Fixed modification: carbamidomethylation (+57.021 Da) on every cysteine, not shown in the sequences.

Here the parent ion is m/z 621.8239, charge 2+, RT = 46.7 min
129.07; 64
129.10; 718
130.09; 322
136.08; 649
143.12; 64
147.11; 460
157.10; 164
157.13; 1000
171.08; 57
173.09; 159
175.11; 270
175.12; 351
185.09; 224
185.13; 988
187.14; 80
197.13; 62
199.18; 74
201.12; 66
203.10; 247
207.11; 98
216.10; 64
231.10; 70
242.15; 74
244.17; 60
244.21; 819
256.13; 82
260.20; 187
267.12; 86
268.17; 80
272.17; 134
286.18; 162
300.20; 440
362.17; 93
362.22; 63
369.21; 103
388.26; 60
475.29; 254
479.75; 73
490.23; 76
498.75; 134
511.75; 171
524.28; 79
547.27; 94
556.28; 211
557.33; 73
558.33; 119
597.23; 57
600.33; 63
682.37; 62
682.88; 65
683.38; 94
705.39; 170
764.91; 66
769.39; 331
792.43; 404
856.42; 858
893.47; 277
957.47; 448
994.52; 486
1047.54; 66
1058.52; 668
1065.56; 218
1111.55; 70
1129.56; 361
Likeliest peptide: IATTSFM[+15.9949]SQIK
Reliability: secure
Mods: oxidation on M7
Chemical formula: C54H91N13O18S
Calculated monoisotopic mass: 1241.6326 Da
Precursor mass error: +0.5 ppm
Explained intensity: 68%
Bonds covered: 9 of 10
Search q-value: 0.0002
Protein match: WD repeat protein (EHI_038880, C4LZR0)
Location: 30-40
Species: Entamoeba histolytica
Fragment annotation: 129.10 is y(1)-H2O, 130.09 is y(1)-NH3, 147.11 is y(1), 157.13 is a(2), 173.09 is int(AT), 175.11 is int(TT-CO), 185.09 is int(TT-H2O), 185.13 is b(2), 203.10 is int(TT), 216.10 is int(SQ), 242.15 is int(QI), 260.20 is y(2), 268.17 is b(3)-H2O, 286.18 is b(3), 369.21 is b(4)-H2O, 388.26 is y(3), 475.29 is y(4), 556.28 is y(10)-H2O++, 558.33 is y(5)-CH4SO, 705.39 is y(6)-CH4SO, 769.39 is y(6), 792.43 is y(7)-CH4SO, 856.42 is y(7), 893.47 is y(8)-CH4SO, 957.47 is y(8), 994.52 is y(9)-CH4SO, 1058.52 is y(9), 1065.56 is y(10)-CH4SO, 1111.55 is y(10)-H2O, 1129.56 is y(10)

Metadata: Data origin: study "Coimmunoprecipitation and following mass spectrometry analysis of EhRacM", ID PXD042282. The sample derives from Entamoeba histolytica HM-1:IMSS. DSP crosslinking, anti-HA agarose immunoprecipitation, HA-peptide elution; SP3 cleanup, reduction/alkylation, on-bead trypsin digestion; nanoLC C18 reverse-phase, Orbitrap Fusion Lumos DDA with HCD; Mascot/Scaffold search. Experimental condition: strain: HM-1:IMSS; material: trophozoites; genotype: empty vector (pEhEx-HA mock); treatment: DSP crosslinking; medium: BIS medium; extract: anti-HA co-immunoprecipitation eluate. The digesting enzyme was trypsin. Spectra from Orbitrap Fusion Lumos.